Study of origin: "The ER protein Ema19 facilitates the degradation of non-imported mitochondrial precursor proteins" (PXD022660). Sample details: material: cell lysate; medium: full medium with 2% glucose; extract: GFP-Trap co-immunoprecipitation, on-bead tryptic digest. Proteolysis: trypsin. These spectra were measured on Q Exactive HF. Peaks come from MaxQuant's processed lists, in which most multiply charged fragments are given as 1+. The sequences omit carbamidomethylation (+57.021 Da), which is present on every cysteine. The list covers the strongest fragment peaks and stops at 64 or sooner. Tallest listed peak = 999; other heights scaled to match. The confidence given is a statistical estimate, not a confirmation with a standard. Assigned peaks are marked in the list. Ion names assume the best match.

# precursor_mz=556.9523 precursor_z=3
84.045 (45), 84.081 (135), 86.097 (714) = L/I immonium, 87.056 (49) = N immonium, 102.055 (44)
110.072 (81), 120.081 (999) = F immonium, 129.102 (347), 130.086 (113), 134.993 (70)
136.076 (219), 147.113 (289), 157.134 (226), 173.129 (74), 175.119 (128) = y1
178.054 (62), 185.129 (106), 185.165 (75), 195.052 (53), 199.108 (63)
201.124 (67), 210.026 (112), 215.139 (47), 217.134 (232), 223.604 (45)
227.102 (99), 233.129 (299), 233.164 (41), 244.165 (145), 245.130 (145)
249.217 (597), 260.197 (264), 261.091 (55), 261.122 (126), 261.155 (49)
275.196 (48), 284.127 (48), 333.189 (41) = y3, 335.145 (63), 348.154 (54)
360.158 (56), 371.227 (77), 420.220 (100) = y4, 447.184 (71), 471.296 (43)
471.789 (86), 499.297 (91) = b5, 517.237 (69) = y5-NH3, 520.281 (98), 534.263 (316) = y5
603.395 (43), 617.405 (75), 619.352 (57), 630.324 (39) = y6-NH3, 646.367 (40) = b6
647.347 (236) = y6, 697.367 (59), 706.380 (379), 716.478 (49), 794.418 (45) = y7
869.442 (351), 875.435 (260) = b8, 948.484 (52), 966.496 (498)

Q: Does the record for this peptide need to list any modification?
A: No reportable modification.

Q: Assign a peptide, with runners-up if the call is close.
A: TRLGAFNDFLNSASR
P(correct): 99%

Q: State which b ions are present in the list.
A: b5, b6 and b8.

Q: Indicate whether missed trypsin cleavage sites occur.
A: The chain stayed uncut after R2, which makes 1.

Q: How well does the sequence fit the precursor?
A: The m/z should be 556.9533 in theory, so the error is -1.7 ppm.

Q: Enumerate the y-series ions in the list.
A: y1, y3, y4, y5, y6 and y7.